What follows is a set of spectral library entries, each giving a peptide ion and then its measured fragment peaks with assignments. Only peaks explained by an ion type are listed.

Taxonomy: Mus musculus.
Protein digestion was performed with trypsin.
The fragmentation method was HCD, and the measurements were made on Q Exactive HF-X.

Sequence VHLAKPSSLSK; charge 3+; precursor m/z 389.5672
84.081 41 imm K-NH3
86.097 53 imm L/I
110.071 36 imm H
129.102 100 y_1-H2O
130.086 26 y_1-NH3
147.113 26 y_1
209.139 12 a_2
234.144 8 y_2
237.134 42 b_2
309.676 19 y_6 2+
350.219 10 b_3
356.545 33 y_10 3+
457.273 8 y_9-NH3 2+
465.780 7 y_9 2+
521.292 10 y_5
534.315 7 y_10 2+
600.338 11 y_6-H2O
618.344 38 y_6
746.440 7 y_7
Match confidence: 99%